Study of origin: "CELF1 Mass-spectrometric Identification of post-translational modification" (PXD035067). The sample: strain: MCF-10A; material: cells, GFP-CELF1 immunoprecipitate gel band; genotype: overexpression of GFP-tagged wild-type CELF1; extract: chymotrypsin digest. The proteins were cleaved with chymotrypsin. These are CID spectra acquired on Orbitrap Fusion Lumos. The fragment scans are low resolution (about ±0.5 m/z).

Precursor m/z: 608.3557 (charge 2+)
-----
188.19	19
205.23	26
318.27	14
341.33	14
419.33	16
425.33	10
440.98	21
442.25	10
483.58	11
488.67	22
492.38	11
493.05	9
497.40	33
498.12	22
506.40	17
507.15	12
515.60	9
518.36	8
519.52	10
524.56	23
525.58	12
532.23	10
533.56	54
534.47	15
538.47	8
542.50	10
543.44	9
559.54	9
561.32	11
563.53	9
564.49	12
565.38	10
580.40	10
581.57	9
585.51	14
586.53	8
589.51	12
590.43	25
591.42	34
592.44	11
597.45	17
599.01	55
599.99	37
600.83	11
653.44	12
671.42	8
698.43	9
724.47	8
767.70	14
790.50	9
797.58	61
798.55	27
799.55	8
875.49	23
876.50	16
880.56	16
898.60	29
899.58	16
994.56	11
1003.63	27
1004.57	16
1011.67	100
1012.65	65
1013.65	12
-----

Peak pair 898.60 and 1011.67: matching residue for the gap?
Measured gap 113.07 versus residue mass 113.08: a match to leucine or isoleucine (L/I).

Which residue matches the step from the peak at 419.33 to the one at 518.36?
Between the peaks lies a gap of 99.03, matching valine (V), for which the residue mass is 99.07.

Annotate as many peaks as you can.
205.23 → y1
318.27 → y2
341.33 → b3
419.33 → y3
518.36 → y4
580.40 → b6-NH3
597.45 → b6
599.01 → parent-H2O(2+)
698.43 → b7
797.58 → b8
798.55 → b8 isotope
875.49 → y8
876.50 → y8 isotope
880.56 → b9-H2O
898.60 → b9
899.58 → b9 isotope
1003.63 → y9
1004.57 → y9 isotope
1011.67 → b10
1012.65 → b10 isotope

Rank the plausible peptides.
  VLKAGQTVTIW - confident, 99%

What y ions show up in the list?
y1, y2, y3, y4, y8 and y9.